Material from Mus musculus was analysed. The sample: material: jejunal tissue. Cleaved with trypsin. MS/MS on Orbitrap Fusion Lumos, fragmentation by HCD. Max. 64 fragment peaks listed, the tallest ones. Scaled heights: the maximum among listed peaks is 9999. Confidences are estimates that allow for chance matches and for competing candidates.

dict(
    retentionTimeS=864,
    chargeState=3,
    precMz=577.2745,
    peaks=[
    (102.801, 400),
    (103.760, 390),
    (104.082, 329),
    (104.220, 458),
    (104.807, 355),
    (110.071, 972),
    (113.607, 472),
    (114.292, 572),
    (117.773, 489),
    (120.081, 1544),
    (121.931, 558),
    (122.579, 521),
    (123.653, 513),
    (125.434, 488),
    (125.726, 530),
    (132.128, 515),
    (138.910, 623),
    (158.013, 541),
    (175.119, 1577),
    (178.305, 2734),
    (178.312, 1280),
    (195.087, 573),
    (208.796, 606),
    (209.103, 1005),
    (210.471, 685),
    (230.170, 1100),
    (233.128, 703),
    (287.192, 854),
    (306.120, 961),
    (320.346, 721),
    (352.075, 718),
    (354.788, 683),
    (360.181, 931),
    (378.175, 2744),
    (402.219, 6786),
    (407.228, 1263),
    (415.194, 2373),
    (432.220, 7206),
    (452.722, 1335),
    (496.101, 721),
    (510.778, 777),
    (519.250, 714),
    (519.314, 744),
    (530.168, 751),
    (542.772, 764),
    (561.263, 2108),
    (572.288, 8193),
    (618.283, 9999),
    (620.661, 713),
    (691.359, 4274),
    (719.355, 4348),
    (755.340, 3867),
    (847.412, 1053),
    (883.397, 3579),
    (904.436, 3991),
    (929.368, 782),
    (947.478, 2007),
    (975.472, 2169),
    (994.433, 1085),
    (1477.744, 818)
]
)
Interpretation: (tmt)-GDP(ox)GFQGAHGEP(ox)GSR
Confidence in the match: leaning, 75%
Other contenders: -
Observed mass: 1728.802 Da
Peak assignments:
110.07 Imm-H
120.08 Imm-F
175.12 y1
195.09 int HG
209.10 int AH
230.17 tag ion
287.19 b1
378.18 y7++
402.22 b2
415.19 y4-NH3
432.22 y4
561.26 y5
572.29 b4
618.28 y6
691.36 a5
719.36 b5
755.34 y7
847.41 b6
883.40 y9
904.44 b7
947.48 a8
975.47 b8
994.43 y10-NH3